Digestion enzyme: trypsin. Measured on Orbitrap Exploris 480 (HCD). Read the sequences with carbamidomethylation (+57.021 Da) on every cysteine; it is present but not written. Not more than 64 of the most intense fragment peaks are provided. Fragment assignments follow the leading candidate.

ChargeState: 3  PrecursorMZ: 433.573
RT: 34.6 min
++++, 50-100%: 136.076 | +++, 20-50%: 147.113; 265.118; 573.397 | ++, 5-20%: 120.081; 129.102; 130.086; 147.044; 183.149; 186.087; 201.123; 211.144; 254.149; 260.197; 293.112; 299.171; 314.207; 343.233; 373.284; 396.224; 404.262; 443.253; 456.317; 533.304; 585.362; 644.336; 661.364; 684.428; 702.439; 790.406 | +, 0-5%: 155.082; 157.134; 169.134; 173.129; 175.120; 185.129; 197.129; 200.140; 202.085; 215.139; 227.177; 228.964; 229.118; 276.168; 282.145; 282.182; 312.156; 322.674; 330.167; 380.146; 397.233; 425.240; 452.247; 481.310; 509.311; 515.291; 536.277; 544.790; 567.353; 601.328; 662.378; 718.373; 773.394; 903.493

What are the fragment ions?
147.113 [y1], 404.262 [y3], 533.304 [y4], 661.364 [y5], 790.406 [y6], 903.493 [y7], 452.247 [y7²⁺], 544.790 [y9²⁺], 601.328 [y10²⁺], 211.144 [b2], 282.182 [b3], 396.224 [b4], 509.311 [b5], 129.102 [y1-H2O], 130.086 [y1-NH3], 515.291 [y4-H2O], 644.336 [y5-NH3], 322.674 [y5-NH3²⁺], 536.277 [y9-NH3²⁺], 183.149 [a2], 299.171 [internal LAN]

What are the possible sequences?
PLANLEQETRK
Conf.: 99%
Could also be: none found

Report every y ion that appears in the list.
y1, y3, y4, y5, y6, y7, y9 and y10.

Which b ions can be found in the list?
b2, b3, b4 and b5.

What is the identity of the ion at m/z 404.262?
Peak at m/z 404.262, assigned y3: the last 3 residues (TRK), charge 1+.